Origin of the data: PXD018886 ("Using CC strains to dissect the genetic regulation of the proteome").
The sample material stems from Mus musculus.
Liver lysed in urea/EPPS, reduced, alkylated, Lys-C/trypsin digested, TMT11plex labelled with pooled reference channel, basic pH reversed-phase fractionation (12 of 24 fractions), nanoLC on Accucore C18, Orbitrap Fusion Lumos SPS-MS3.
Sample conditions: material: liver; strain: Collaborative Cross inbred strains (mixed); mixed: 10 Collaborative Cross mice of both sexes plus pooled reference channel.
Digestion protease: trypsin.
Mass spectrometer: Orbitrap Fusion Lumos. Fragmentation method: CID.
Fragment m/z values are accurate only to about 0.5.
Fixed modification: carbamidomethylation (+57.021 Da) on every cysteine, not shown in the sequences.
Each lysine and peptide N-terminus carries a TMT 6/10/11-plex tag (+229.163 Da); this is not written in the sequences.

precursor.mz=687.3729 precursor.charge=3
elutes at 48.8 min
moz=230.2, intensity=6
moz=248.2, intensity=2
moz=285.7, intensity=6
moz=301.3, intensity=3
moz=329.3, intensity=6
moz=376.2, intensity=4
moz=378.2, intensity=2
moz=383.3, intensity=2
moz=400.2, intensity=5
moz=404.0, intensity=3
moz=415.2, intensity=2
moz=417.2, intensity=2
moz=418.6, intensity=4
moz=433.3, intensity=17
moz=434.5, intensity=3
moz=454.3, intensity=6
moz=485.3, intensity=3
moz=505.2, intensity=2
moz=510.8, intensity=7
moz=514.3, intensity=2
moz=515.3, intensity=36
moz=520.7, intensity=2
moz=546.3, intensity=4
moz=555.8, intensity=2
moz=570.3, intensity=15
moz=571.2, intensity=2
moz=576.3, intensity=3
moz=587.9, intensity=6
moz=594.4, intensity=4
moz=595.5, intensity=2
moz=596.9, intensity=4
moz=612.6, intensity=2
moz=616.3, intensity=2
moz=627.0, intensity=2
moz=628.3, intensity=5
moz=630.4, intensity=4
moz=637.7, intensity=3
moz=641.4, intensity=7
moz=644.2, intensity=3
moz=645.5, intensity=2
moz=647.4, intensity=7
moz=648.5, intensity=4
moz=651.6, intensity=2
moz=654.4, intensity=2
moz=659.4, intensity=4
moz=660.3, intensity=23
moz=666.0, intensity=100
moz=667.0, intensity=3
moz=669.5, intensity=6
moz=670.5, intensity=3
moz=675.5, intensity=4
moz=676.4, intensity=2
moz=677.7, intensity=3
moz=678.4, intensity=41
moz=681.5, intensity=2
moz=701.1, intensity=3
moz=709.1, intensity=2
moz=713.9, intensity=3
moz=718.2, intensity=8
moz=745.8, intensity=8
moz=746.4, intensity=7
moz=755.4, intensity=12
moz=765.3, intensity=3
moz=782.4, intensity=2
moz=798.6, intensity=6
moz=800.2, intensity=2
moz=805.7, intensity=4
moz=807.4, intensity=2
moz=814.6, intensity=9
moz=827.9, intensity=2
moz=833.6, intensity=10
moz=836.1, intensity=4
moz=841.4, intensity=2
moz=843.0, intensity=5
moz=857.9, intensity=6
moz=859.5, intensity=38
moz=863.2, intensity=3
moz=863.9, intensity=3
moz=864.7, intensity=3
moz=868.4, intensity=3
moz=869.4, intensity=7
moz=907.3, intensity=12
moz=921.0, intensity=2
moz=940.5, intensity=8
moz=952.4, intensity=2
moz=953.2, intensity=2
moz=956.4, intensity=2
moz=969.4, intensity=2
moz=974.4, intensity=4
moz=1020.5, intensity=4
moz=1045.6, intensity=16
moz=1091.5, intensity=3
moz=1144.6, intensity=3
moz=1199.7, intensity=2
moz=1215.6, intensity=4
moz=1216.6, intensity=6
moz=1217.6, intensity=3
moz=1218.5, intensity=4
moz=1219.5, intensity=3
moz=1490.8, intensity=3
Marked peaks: 376.2 (y1), 433.3 (y2), 570.3 (y3), 641.4 (y4), 755.4 (y5), 485.3 (y7²⁺), 836.1 (y14²⁺), 765.3 (b4), 907.3 (b6), 1020.5 (b7), 510.8 (b7²⁺), 1091.5 (b8), 546.3 (b8²⁺), 596.9 (b9²⁺), 1490.8 (b12), 745.8 (b12²⁺), 814.6 (b13²⁺), 843.0 (b14²⁺), 571.2 (y3 M+1)
Possible peptides:
* CM[Oxidation]LDAALATLNAHGK 99%
Modified residues: oxidation on M2 | Chemical formula: C82[13C]8H152N22[15N]2O26S2 | Monoisotopic mass: 2059.0960 Da | Mass error: +0.4 ppm | Share of listed intensity explained: 20% | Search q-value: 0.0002 | Protein: Stalled ribosome sensor GCN1 (Gcn1, E9PVA8)